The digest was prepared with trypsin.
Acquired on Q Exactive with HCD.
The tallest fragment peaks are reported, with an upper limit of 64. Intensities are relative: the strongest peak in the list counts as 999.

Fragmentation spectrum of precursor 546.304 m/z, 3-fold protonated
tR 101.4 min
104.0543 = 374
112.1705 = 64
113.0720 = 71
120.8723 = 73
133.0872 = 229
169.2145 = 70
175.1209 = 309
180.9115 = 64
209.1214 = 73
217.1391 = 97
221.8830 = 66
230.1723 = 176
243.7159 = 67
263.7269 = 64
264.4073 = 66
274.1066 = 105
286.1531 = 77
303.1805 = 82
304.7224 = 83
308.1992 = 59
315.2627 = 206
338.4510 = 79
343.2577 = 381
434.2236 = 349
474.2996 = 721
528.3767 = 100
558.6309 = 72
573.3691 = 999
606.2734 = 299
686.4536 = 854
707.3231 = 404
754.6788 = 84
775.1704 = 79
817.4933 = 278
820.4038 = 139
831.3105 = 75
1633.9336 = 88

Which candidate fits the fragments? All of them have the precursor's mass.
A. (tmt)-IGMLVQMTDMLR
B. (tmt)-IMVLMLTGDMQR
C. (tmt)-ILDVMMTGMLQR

B fits best. b and y ions with a match: 2 for A, 11 for B and 3 for C.

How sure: 99%
Fragment assignments:
ion	m/z
y1	175.1209
y2	303.1805
y3	434.2236
y5	606.2734
y6	707.3231
y7	820.4038
b1	343.2577
b2	474.2996
b3	573.3691
b4	686.4536
b5	817.4933
y2-NH3	286.1531
a1	315.2627
internal TGD	274.1066
imm M	104.0543
tag ion	230.1723